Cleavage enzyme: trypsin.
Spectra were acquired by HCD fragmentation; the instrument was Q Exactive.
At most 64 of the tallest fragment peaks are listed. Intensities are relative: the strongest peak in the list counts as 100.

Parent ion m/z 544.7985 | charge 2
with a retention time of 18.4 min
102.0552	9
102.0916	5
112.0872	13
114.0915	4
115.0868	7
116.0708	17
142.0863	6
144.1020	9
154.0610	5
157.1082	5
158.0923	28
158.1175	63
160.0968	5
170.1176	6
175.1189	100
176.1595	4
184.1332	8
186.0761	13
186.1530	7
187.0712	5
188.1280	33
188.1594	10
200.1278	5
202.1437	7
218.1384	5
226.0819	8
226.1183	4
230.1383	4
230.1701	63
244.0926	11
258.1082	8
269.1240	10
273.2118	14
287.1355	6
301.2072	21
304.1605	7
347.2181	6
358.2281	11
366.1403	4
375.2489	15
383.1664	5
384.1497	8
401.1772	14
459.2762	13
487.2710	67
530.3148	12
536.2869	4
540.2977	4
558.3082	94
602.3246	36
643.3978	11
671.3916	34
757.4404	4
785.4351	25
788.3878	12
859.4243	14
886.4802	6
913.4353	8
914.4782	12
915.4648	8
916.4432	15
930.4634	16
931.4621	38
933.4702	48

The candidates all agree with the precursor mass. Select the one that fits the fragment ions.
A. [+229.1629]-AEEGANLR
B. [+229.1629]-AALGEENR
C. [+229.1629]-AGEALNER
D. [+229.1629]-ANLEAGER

Select C ([+229.1629]-AGEALNER).

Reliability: 0.99
Annotated peaks: Imm-E at 102.0552, Imm-R-17 at 112.0872, y1-18 at 157.1082, y1-17 at 158.0923, y1 at 175.1189, int GE at 187.0712, int NE-18 at 226.0819, intact tag at 230.1701, int NE at 244.0926, int GEA at 258.1082, a1 at 273.2118, y2-17 at 287.1355, b1 at 301.2072, y2 at 304.1605, b2 at 358.2281, y3-17 at 401.1772, a3 at 459.2762, b3 at 487.2710, a4 at 530.3148, parent-17^2+ at 536.2869, b4-18 at 540.2977, b4 at 558.3082, y5 at 602.3246, a5 at 643.3978, b5 at 671.3916, a6 at 757.4404, b6 at 785.4351, y7 at 788.3878, a7 at 886.4802, b7 at 914.4782